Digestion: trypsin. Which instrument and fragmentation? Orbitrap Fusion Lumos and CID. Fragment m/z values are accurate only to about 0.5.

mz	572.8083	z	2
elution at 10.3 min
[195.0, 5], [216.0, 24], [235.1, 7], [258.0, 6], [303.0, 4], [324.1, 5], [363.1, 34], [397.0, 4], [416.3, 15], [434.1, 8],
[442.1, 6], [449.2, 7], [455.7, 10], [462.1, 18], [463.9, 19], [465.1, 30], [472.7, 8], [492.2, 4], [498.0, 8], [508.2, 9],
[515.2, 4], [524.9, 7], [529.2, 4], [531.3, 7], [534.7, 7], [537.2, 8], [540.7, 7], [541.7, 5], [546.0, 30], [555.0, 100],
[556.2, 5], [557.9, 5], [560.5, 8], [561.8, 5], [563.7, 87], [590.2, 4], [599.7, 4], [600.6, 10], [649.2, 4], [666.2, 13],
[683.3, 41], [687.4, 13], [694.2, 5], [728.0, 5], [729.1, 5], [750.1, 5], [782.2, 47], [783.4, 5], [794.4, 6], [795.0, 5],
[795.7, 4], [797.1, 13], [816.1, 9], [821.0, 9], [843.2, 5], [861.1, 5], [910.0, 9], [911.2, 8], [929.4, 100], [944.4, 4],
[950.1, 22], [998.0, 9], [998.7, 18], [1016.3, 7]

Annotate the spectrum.
- y5, 555.0
- y8, 929.4
- precursor-18(2+), 563.7
- y7, 782.2
- y6, 683.3
- b3, 363.1
- y8(2+), 465.1
- b2, 216.0
- b4, 462.1
- y6-17, 666.2
- a4, 434.1
- y5-18, 537.2
- y4, 498.0
- b8-18, 843.2
- y5 13C, 556.2
- y7 13C, 783.4
- b5, 590.2
- y3, 397.0
- y9(2+), 529.2

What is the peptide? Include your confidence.
SQFVQGTLHK, probability 0.99

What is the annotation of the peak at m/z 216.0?
m/z: 216.0 | Ion: b2 | Description: the first 2 residues (SQ), charge 1+

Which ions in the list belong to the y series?
y3, y4, y5, y6, y7, y8 and y9.